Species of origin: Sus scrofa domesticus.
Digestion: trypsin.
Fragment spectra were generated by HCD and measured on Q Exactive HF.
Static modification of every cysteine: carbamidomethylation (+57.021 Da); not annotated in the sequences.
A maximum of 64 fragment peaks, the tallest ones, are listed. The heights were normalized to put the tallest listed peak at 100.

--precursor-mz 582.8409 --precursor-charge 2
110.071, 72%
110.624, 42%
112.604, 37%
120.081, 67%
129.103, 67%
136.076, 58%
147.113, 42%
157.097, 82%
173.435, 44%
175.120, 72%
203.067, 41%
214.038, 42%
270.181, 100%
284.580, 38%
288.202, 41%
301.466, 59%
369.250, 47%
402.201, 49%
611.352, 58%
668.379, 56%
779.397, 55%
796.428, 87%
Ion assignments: 175.120 (y1), 288.202 (y2), 611.352 (y5), 668.379 (y6), 796.428 (y7), 157.097 (b1), 270.181 (b2), 369.250 (b3), 779.397 (y7-NH3), 129.103 (a1)
Candidates, best first:
- [+43.0058]-LLVQGPPELR - 90%
Modified residues: carbamylation on the N-terminus; Calculated mass: 1163.6663 Da; Precursor mass error: +0.8 ppm; Backbone bonds with an ion: 7 of 9; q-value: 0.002; Measured neutral mass: 1163.667 Da